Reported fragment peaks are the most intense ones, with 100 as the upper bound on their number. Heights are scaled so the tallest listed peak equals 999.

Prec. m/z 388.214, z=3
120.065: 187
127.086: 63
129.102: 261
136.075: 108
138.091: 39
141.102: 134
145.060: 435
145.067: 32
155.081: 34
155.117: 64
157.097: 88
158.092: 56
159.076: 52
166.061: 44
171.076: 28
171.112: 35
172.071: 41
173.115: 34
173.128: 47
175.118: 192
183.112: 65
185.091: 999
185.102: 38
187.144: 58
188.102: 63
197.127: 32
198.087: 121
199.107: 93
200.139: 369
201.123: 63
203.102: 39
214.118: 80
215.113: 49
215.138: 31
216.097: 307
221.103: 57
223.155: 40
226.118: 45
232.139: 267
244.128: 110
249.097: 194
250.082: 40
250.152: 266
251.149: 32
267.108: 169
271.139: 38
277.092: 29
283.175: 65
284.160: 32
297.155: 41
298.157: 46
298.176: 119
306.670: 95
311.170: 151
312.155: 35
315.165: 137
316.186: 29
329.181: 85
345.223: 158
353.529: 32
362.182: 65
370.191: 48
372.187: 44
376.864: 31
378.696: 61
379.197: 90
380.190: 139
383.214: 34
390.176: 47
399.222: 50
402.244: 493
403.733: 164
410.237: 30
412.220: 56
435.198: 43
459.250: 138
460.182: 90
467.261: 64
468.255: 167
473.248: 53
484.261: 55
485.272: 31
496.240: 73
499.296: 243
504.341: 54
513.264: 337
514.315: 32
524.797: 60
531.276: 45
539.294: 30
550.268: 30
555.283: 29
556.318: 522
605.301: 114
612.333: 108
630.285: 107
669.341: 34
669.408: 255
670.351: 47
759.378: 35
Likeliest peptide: NIEHIGPGLGR
Estimated probability: 99%
Other contenders: -
Modifications: none
Elemental formula: C50H83N17O15
Calculated mass: 1161.6255 Da
Backbone bonds with an ion: 10 of 10
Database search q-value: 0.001
Protein: Ammonia monooxygenase subunit B (amoB, A0A060HVN7)
Location: 132-142
Taxon: Nitrososphaera viennensis
Measured neutral mass: 1161.620 Da
Cleavage: one end was not made by the enzyme
Fragment ions: y6 at 556.318; y4 at 402.244; a2 at 200.139; y2 at 232.139; y5²⁺ at 250.152; y7 at 669.408; y5 at 499.296; y1 at 175.118; y9²⁺ at 468.255; y8²⁺ at 403.733; y3 at 345.223; int(IEH) at 380.190; y9-H2O²⁺ at 459.250; a3 at 329.181; int(IEH-H2O) at 362.182; y10²⁺ at 524.797; y1-NH3 at 158.092; y2-NH3 at 215.113; y3²⁺ at 173.115; y6-NH3 at 539.294

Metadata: Origin (species): Nitrososphaera viennensis EN76. Sample details: strain: EN76; material: membrane protein complex (ammonia monooxygenase band); treatment: DSSO cross-linking; medium: freshwater medium with ammonium chloride and pyruvate, continuous culture; extract: DDM membrane extract, BN-PAGE band 7. enzyme=trypsin. Acquired on Q Exactive HF with HCD.